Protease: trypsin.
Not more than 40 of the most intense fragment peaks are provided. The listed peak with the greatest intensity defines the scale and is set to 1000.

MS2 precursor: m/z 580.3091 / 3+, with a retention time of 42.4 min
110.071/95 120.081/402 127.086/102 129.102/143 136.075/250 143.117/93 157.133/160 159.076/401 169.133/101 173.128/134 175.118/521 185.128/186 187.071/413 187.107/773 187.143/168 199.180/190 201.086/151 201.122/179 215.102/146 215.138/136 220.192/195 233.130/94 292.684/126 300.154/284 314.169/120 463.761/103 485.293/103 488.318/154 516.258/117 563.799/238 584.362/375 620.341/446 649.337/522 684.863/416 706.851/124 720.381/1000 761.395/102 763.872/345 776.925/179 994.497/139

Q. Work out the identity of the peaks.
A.
m/z 175.12: y1
m/z 485.29: y4
m/z 584.36: y5
m/z 292.68: y5++
m/z 463.76: y8++
m/z 563.80: y10++
m/z 620.34: y11++
m/z 684.86: y12++
m/z 720.38: y13++
m/z 776.93: y14++
m/z 187.07: b2
m/z 300.15: b3
m/z 159.08: a2
m/z 157.13: internal-AL-CO
m/z 185.13: internal-AL
m/z 187.11: internal-VD-CO
m/z 201.09: internal-AE
m/z 215.10: internal-VD
m/z 314.17: internal-LAE

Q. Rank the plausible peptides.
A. DALAELAEQVDVPGRR, 0.99

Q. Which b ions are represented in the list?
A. b2 and b3.

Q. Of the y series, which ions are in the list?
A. y1, y4, y5, y8, y10, y11, y12, y13 and y14.

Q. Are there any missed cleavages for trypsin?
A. It contains 1, located after R15.